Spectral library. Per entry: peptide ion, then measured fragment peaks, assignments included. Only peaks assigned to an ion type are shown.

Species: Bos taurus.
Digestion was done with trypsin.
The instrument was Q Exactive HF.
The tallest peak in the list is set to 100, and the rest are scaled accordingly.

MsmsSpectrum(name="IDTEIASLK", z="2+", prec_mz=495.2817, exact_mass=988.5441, ions=[(84.08,12,"immonium K-NH3"),(86.10,100,"immonium L/I"),(129.10,19,"y_1-H2O"),(130.09,3,"y_1-NH3"),(147.11,8,"y_1"),(201.12,15,"a_2"),(229.12,15,"b_2"),(231.10,5,"internal-TE"),(347.23,6,"y_3"),(418.27,7,"y_4"),(531.35,7,"y_5"),(660.39,3,"y_6"),(761.44,15,"y_7"),(858.45,6,"y_8-H2O"),(876.46,13,"y_8")])
Est. probability: 99%

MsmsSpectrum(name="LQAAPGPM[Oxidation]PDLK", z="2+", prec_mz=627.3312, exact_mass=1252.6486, ions=[(101.07,12,"immonium Q"),(129.10,28,"y_1-H2O"),(147.11,14,"y_1"),(225.12,19,"b_2-NH3"),(240.13,15,"internal-AAP"),(242.15,73,"b_2"),(260.19,14,"y_2"),(271.14,17,"internal-QAA"),(313.19,100,"b_3"),(384.22,13,"b_4"),(435.72,13,"y_8^2+"),(472.28,17,"y_4"),(806.44,57,"y_8-CH4SO"),(870.44,77,"y_8"),(1012.51,12,"y_10")])
Est. probability: 99%

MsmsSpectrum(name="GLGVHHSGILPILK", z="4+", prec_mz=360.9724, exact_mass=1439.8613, ions=[(110.07,21,"immonium H"),(129.10,80,"y_1-H2O"),(130.09,18,"y_1-NH3"),(143.12,100,"a_2"),(147.11,59,"y_1"),(183.15,33,"internal-LP-CO"),(211.14,33,"internal-LP"),(235.67,62,"y_4^2+"),(260.20,71,"y_2"),(344.68,16,"b_7^2+"),(364.18,22,"b_8-H2O^2+"),(373.19,21,"b_8^2+"),(429.73,19,"b_9^2+"),(464.26,14,"b_5"),(470.33,60,"y_4"),(745.37,33,"b_8"),(858.45,17,"b_9")])
Est. probability: 99%

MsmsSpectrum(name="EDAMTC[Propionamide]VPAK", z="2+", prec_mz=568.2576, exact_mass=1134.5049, ions=[(84.04,14,"immonium E-H2O"),(84.08,36,"immonium K-NH3"),(102.06,33,"a_1"),(104.05,19,"immonium M"),(129.10,44,"y_1-H2O"),(130.09,16,"y_1-NH3"),(147.11,28,"y_1"),(201.12,100,"y_2-NH3"),(217.08,14,"a_2"),(218.15,16,"y_2"),(227.07,21,"b_2-H2O"),(245.08,26,"b_2"),(315.20,99,"y_3"),(316.11,15,"b_3"),(588.31,15,"y_5"),(689.37,61,"y_6"),(820.40,23,"y_7"),(891.43,16,"y_8")])
Est. probability: 99%